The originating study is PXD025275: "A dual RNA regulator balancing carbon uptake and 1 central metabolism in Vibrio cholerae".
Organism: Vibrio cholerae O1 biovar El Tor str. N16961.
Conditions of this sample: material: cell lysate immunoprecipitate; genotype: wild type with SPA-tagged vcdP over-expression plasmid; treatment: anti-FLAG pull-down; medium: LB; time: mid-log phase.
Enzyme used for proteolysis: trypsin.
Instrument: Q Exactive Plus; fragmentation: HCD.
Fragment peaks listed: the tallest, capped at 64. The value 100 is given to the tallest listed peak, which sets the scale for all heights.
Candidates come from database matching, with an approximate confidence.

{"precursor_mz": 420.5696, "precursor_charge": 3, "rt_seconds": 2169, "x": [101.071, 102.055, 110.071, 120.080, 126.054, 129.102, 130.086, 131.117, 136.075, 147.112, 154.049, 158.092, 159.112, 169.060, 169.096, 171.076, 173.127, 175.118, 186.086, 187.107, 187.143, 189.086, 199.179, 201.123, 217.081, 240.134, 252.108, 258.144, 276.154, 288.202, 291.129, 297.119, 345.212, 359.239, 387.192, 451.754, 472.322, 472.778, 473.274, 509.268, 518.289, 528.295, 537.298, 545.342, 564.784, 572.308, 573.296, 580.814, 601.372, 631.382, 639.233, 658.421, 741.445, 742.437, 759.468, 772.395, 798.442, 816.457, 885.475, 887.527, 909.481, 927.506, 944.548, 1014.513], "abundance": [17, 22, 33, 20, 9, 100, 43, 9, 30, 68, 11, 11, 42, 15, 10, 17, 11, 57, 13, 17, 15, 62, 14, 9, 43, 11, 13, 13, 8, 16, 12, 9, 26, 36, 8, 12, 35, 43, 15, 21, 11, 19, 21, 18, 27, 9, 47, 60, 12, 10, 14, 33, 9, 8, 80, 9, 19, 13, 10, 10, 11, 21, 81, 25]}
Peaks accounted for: y1-H2O = 129.102, y8 = 944.548, y6 = 759.468, y1 = 147.112, y10++ = 580.814, y1-NH3 = 130.086, y8++ = 472.778, a2 = 159.112, y5 = 658.421, imm E = 102.055, y9++ = 537.298, y9-H2O++ = 528.295, y4 = 545.342, imm Q = 101.071, b2 = 187.107, y2-H2O = 258.144, y7 = 887.527, b2-H2O = 169.096, y6-NH3 = 742.437, y2 = 276.154
ID: VSEGQTLRLEK
Confidence: very high, 99%
Next best: none in contention
PTMs: none
Monoisotopic mass: 1258.6881 Da
Error: -0.9 ppm
Explained intensity: 46%
Bond coverage: 9 of 10
Precursor neutral mass: 1258.687 Da
Residues whose order the peaks leave open: R8-L9